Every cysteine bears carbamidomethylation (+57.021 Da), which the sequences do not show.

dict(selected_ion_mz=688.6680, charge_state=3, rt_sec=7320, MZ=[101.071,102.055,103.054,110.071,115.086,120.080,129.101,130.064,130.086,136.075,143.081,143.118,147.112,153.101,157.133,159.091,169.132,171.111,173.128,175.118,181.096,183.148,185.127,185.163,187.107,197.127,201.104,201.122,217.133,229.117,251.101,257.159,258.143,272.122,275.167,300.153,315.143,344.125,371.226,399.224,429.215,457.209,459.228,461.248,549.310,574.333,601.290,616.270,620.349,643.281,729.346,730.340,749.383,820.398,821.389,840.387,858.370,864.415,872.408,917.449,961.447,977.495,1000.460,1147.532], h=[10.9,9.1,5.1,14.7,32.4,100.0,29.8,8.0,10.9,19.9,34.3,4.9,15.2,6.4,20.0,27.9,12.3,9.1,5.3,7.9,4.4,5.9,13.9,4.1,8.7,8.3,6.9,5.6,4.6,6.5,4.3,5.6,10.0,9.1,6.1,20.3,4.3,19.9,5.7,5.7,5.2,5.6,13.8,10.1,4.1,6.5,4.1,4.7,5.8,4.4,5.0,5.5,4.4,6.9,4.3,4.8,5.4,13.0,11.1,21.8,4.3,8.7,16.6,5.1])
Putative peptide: AAELDRTDQFPMDLWQK
Assignment confidence: 0.99
Bond coverage: 11 of 16
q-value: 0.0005
Stretches of unproven order: D5-D8, M12-D13
Fragment matches: 147.112 y1, 275.167 y2, 461.248 y3, 574.333 y4, 820.398 y6, 917.449 y7, 459.228 y7^2+, 840.387 y13^2+, 961.447 y15^2+, 143.081 b2, 272.122 b3, 872.408 b8, 1000.460 b9, 1147.532 b10, 129.101 y1-18, 130.086 y1-17, 257.159 y2-18, 258.143 y2-17, 115.086 a2, 201.122 int. LD-28, 229.117 int. LD, 315.143 int. WQ, 344.125 int. PMD, 457.209 int. PMDL, 101.071 imm(Q), 102.055 imm(E), 120.080 imm(F), 159.091 imm(W)

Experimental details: The digesting enzyme was trypsin. MS instrument: Q Exactive | fragmentation: HCD.